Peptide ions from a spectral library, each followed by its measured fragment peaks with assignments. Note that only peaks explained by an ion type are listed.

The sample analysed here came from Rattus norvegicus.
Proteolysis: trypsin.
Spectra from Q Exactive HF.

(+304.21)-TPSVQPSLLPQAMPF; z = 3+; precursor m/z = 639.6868
	120.081[8] Imm-F
	157.097[3] internal-PS-CO
	167.081[10] internal-PS-H2O
	185.092[6] internal-PS
	198.124[4] internal-QP-CO
	200.103[2] internal-QA
	226.119[31] internal-QP
	228.134[3] internal-VQ
	263.139[100] y2+
	280.166[12] internal-PSL-H2O
	297.156[54] internal-PQA
	298.176[10] internal-PSL
	305.215[4] intact tag
	339.203[2] internal-LPQ
	394.180[3] y3+
	406.262[40] b1+
	411.261[6] internal-PSLL
	412.219[4] internal-PSVQ
	428.196[14] internal-PQAM
	562.352[5] a3+
	572.337[37] b3-H2O+
	590.347[54] b3+
	636.372[5] internal-PSLLPQ
	661.421[13] a4+
	671.405[17] b4-H2O+
	689.415[49] b4+
	690.333[4] y6+
	789.479[5] a5+
	799.460[3] b5-H2O+
	817.474[73] b5+
	983.547[10] b7-H2O+
	1001.559[8] b7+
	1086.647[2] a8+
	1096.629[9] b8-H2O+
	1114.644[13] b8+
	1210.708[2] b9-NH3+
	1227.728[13] b9+
Match probability: 99%